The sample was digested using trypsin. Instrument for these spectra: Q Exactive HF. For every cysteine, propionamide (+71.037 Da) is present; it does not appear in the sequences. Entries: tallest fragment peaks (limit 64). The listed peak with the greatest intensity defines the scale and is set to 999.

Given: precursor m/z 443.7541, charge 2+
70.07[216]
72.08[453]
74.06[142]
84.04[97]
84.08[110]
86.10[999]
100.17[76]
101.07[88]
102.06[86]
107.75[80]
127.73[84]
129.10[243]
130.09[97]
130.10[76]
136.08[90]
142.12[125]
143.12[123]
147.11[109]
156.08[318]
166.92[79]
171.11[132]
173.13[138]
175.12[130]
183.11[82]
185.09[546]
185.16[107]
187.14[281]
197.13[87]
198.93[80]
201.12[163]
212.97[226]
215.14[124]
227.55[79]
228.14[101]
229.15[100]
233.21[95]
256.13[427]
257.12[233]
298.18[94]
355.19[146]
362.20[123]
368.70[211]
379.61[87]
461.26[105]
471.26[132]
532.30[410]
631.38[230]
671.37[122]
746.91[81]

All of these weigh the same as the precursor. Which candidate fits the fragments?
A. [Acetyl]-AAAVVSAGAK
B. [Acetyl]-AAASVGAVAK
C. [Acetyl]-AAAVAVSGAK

Result: C, [Acetyl]-AAAVAVSGAK. The b and y ions that match come to 6 for A, 4 for B and 8 for C.

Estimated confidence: 99%
Annotation:
72.08 → Imm-V
84.08 → Imm-K-NH3
129.10 → y1-H2O
130.09 → y1-NH3
147.11 → y1
185.09 → b2
201.12 → y2-NH3
228.14 → a3
256.13 → b3
355.19 → b4
362.20 → y4
461.26 → y5
532.30 → y6
631.38 → y7